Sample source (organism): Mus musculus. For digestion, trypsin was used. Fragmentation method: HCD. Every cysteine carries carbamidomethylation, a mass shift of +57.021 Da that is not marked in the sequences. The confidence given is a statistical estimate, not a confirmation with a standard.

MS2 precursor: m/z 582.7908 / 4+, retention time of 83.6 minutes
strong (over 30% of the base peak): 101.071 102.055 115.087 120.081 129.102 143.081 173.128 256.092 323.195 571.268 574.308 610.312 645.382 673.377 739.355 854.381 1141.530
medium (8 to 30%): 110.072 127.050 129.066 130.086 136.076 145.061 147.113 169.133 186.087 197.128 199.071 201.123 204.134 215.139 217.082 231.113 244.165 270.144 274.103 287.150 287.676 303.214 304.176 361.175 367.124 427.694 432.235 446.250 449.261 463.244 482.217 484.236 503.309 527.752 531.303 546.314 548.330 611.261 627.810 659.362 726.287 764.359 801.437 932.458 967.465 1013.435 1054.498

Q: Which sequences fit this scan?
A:
1. AAFRQVQGSEISSIDEFCRK [0.99]

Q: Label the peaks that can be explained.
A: 147.113 = y1, 303.214 = y2, 463.244 = y3, 610.312 = y4, 739.355 = y5, 854.381 = y6, 427.694 = y6^2+, 967.465 = y7, 484.236 = y7^2+, 1054.498 = y8, 527.752 = y8^2+, 1141.530 = y9, 571.268 = y9^2+, 627.810 = y10^2+, 764.359 = y13^2+, 143.081 = b2, 446.250 = b4, 574.308 = b5, 673.377 = b6, 801.437 = b7, 129.102 = y1-H2O, 130.086 = y1-NH3, 361.175 = y5-H2O^2+, 115.087 = a2, 546.314 = a5, 645.382 = a6, 127.050 = GS-H2O internal, 145.061 = GS internal, 173.128 = IS-CO internal, 186.087 = QG internal, 199.071 = SE-H2O internal, 201.123 = IS internal, 217.082 = SE internal, 256.092 = GSE-H2O internal, 274.103 = GSE internal, 304.176 = FR internal, 432.235 = FRQ internal, 531.303 = FRQV internal, 101.071 = Imm-Q, 102.055 = Imm-E, 120.081 = Imm-F

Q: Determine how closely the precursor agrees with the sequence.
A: Theoretical m/z = 582.7905, thus error = +0.5 ppm.

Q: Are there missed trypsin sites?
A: 2 in total, after R4 and R19.